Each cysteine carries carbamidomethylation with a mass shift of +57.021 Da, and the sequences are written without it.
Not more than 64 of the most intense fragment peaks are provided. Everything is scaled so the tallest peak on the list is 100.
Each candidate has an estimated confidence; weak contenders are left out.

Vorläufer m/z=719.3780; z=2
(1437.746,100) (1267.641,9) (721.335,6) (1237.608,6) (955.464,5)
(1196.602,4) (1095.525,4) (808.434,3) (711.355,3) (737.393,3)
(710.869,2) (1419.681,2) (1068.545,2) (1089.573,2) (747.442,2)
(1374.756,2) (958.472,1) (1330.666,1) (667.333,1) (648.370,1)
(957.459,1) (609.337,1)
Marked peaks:
  609.337 y4
  710.869 precursor-NH3++
  737.393 y5
  808.434 y6
  955.464 y7
  1068.545 y8
  1196.602 y9
  1267.641 y10
  1437.746 precursor
Ranked matches:
  AVAQLM(+15.99)AQK(+86.04)GYR (confidence 0.90)
PTMs: oxidation on M6 and hydroxyisobutyrylation on K9 | Molecular formula: C62H104N18O19S | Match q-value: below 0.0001 | Source protein: 3-oxoacyl-[acyl-carrier-protein] reductase (Cbr4, Q91VT4) | Residues: 17-28

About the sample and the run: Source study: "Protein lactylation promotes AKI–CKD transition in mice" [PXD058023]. Sample: Mus musculus. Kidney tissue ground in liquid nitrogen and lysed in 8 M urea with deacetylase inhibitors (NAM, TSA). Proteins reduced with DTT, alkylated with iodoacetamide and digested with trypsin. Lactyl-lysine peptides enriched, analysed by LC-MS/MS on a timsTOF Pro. Sample conditions: material: kidney. Protein digestion was performed with trypsin. Instrument = timsTOF Pro. Fragments with a clear isotope pattern were recalculated as singly charged ions.